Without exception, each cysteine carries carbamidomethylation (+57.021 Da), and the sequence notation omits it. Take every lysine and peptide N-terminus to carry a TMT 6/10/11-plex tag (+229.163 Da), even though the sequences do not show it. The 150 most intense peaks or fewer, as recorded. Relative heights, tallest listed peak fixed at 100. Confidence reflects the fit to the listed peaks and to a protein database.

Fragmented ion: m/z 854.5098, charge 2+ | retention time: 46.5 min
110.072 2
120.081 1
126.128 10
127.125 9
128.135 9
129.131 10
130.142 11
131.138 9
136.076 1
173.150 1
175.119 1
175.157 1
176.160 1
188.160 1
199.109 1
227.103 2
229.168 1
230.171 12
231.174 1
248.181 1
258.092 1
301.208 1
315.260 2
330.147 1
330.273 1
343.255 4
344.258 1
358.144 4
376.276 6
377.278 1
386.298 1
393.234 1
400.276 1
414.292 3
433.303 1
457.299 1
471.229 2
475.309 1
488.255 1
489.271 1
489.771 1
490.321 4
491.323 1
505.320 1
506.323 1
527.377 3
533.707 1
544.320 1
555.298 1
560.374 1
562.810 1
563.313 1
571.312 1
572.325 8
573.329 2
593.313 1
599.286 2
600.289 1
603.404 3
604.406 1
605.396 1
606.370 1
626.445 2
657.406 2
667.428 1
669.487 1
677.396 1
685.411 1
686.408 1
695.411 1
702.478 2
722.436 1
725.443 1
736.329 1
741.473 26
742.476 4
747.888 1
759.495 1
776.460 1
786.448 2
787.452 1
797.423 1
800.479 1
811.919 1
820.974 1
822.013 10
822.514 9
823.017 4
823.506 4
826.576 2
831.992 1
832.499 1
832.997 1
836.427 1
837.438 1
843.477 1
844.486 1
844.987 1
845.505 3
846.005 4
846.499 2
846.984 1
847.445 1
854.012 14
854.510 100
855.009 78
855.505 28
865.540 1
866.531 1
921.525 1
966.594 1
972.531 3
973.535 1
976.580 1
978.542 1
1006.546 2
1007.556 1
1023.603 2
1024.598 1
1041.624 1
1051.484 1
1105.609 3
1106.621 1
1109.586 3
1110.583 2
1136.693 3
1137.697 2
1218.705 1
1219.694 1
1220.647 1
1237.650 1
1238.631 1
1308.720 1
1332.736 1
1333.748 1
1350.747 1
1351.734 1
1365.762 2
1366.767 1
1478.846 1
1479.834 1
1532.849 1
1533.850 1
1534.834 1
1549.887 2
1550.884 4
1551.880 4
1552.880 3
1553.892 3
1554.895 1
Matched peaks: y1 = 376.276, y2 = 490.321, y3 = 603.404, y4 = 702.478, y5 = 865.540, y6 = 966.594, y7 = 1023.603, y8 = 1136.693, y11 = 1365.762, b1 = 343.255, b2 = 400.276, b3 = 457.299, b4 = 572.325, b5 = 685.411, b7 = 843.477, b8 = 1006.546, b9 = 1105.609, b10 = 1218.705, b11 = 1332.736, a1 = 315.260, a8 = 978.542, parent-18^2+ = 845.505, parent-17^2+ = 846.005, parent^2+ = 854.510, imm Y = 136.076, intact tag = 230.171, reporter = 126.128, reporter = 127.125, reporter = 128.135, reporter = 129.131, reporter = 130.142, reporter = 131.138, intact tag 13C = 231.174, b1 13C = 344.258, y1 13C = 377.278, y2 13C = 491.323, b4 13C = 573.329, y3 13C = 604.406, b5 13C = 686.408, b7 13C = 844.486, parent^2+ 13C = 855.009, parent^2+ 13C2 = 855.505, b8 13C = 1007.556, y7 13C = 1024.598, b9 13C = 1106.621, y8 13C = 1137.697, b11 13C = 1333.748, y11 13C = 1366.767
Suggested sequence: LGGDLGTYVINK
Certainty: 0.99
Mods: only the fixed ones | Source protein: Frataxin, mitochondrial (Fxn, D3ZYW7) | Protein positions: 134-145 | Species: Rattus norvegicus | Stretches of unproven order: none

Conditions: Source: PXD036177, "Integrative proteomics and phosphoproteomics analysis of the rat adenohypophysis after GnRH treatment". Sample from Rattus norvegicus. Sample details: material: adenohypophysis; multiplexed conditions: negative control and GnRH (gonadorelin) treated. The peptides come from proteins digested with trypsin. Setup: Q Exactive HF, HCD.